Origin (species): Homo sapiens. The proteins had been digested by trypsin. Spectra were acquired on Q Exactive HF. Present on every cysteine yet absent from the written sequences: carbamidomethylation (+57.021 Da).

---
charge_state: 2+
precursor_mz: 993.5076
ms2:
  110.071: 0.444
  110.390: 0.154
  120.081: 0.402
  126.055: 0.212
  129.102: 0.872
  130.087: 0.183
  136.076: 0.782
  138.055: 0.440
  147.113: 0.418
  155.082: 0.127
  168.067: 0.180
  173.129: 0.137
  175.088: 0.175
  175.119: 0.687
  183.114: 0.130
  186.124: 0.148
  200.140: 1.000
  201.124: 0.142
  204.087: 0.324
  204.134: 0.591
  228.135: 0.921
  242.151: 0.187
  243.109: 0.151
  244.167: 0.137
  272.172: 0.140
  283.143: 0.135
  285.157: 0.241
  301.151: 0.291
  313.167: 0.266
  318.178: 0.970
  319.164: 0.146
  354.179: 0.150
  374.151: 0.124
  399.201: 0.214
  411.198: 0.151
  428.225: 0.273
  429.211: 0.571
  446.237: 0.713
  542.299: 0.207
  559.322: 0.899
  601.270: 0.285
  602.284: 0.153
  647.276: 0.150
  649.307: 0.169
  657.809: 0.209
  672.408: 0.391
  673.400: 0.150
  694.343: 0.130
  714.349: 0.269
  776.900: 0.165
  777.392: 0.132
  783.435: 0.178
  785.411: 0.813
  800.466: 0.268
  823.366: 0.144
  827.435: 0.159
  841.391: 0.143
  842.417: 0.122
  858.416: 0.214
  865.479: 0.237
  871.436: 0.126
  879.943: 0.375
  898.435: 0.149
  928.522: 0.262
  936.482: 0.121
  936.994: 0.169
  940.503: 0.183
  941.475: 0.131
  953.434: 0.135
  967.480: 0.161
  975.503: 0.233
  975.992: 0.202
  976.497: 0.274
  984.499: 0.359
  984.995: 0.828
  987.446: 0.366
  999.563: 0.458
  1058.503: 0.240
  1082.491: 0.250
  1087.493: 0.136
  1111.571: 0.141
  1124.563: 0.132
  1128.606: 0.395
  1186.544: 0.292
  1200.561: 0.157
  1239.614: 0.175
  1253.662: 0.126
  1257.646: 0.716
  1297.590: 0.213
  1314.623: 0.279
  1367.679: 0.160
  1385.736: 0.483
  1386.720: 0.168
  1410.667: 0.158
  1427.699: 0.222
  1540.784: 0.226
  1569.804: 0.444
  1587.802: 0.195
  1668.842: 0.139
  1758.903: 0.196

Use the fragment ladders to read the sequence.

Precursor m/z = 993.5076, charge = 2+, neutral mass = 1985.001 Da.

We read the y series from the C-terminus, starting from water plus a proton (19.018):
y1 147.113: +128.095 = K
y2 204.134: +57.021 = G
y3 318.178: +114.044 = N
y4 446.237: +128.059 = Q
y5 559.322: +113.085 = L/I
y6 672.408: +113.086 = L/I
y7 800.466: +128.058 = Q
y8 928.522: +128.056 = Q
y9 999.563: +71.041 = A
y10 1128.606: +129.043 = E
y11 1257.646: +129.040 = E
y12 1385.736: +128.090 = K
y(n) 1587.802: +202.066 = maybe A + M, or D + S; order not shown
MH+ exceeds the last y ion by 398.21, corresponding to unidentified residues

From the N-terminus, the b series, with one proton (1.007) as its origin:
b2 228.135: +227.128 = maybe A + R, or L/I + N, or Q + V; order not shown
b3 285.157: +57.022 = G
b4 399.201: +114.044 = N
b(n) 601.270: +202.069 = maybe A + M, or D + S; order not shown
b(n) 858.416: +257.146 = maybe E + K, or R + T; order not shown
b(n) 987.446: +129.030 = E
b(n) 1186.544: +199.098 = maybe A + Q; order not shown
b(n) 1427.699: +241.155 = maybe L/I + Q; order not shown
b(n) 1540.784: +113.085 = L/I
b(n) 1668.842: +128.058 = Q
MH+ - H2O - last b ion: 299.16 = maybe L/I + W; order not shown

Together the steps give <227.128>GN<202.069>KEEAQQLLQNGK, with each open stretch written as its mass. Mass does not tell L from I, so L stands for either.

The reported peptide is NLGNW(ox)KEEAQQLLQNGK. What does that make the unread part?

Gap 227.128 -> NL (227.127)
Gap 202.069 -> W(ox) (202.074)
Its calculated mass is 1984.997 Da, and the precursor gives 1985.001.

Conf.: 90%
Fragment matches: y(1) (147.113), y(2) (204.134), y(3) (318.178), y(4) (446.237), y(5) (559.322), y(6) (672.408), y(7) (800.466), y(8) (928.522), y(9) (999.563), y(10) (1128.606), y(11) (1257.646), y(12) (1385.736), y(13) (1587.802), y(15) (1758.903), y(15)++ (879.943), y(16)++ (936.482), b(2) (228.135), b(3) (285.157), b(4) (399.201), b(5) (601.270), b(7) (858.416), b(8) (987.446), b(9) (1058.503), b(10) (1186.544), b(11) (1314.623), b(11)++ (657.809), b(12) (1427.699), b(12)++ (714.349), b(13) (1540.784), b(14) (1668.842), y(1)-H2O (129.102), y(1)-NH3 (130.087), y(2)-H2O (186.124), y(3)-NH3 (301.151), y(4)-H2O (428.225), y(4)-NH3 (429.211), y(5)-NH3 (542.299), y(7)-NH3 (783.435), y(10)-NH3 (1111.571), y(13)-H2O (1569.804), y(13)-H2O++ (785.411), y(14)-H2O++ (842.417), y(15)-NH3++ (871.436), b(7)-NH3 (841.391), b(11)-NH3 (1297.590), b(12)-NH3 (1410.667), a(2) (200.140), precursor-H2O++ (984.499), precursor-NH3++ (984.995), int QL (242.151), int QN (243.109)